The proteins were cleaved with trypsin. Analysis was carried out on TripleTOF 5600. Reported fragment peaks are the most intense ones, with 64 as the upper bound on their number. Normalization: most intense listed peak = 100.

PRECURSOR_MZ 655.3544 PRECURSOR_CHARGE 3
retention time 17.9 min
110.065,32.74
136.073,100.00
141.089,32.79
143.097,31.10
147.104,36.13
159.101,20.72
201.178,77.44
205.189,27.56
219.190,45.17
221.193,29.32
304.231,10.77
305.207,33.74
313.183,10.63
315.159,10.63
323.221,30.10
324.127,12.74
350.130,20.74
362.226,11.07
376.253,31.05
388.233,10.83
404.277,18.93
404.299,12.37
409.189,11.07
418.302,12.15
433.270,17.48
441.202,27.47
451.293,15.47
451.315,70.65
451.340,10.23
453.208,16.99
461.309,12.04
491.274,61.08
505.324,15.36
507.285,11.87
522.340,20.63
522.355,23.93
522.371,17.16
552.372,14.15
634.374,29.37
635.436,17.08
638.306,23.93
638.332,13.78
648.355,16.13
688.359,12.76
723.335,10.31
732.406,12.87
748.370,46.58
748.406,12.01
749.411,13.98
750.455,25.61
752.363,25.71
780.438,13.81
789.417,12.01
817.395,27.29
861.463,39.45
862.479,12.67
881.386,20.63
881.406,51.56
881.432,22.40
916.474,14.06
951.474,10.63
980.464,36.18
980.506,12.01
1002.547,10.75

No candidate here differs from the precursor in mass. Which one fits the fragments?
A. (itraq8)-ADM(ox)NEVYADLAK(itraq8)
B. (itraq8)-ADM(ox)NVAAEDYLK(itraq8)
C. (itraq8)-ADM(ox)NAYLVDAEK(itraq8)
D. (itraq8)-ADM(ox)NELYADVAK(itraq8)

A. b and y ions matched to peaks: 10 for A, 5 for B, 5 for C and 7 for D.

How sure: firm
Assignments: 451.315 (y1), 522.355 (y2), 635.436 (y3), 750.455 (y4), 376.253 (b1), 491.274 (b2), 638.306 (b3), 752.363 (b4), 881.406 (b5), 980.464 (b6), 505.324 (y2-NH3), 688.359 (b4-CH4SO), 817.395 (b5-CH4SO), 350.130 (internal YAD), 136.073 (Imm-Y)